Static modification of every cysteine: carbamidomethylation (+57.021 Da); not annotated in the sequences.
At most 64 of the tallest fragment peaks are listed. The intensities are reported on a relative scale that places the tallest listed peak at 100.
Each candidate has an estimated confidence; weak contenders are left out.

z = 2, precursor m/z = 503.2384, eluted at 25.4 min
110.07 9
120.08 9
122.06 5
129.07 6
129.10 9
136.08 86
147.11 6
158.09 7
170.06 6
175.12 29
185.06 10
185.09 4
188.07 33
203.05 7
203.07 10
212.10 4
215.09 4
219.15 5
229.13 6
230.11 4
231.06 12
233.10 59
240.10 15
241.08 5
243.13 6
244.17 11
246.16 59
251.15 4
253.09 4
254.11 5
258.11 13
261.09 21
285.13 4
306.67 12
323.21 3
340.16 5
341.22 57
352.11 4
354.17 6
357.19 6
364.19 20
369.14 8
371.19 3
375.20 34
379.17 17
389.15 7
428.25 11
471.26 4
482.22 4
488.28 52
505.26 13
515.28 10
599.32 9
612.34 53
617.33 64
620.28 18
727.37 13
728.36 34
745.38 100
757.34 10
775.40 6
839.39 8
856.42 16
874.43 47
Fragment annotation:
y1	175.12
y2	246.16
y3	375.20
y4	488.28
y5	617.33
y6	745.38
y7	874.43
b2	261.09
b3	389.15
y1-NH3	158.09
y2-NH3	229.13
y3-H2O	357.19
y4-NH3	471.26
y5-H2O	599.32
y6-H2O	727.37
y6-NH3	728.36
y6-H2O++	364.19
y7-H2O	856.42
a2	233.10
internal EQ-CO	230.11
internal EQ-H2O	240.10
internal EL	243.13
internal EQ	258.11
internal QEL	371.19
What it could be:
  MEQELEAR - 99%
Modifications: none; Chemical formula: C40H68N12O16S; Mass error: +2.5 ppm; Matched intensity: 55%; Bond coverage: 7 of 7; Protein's organism: Homo sapiens

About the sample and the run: Sample source (organism): Homo sapiens. Protein cleavage by trypsin. Fragmentation technique: HCD.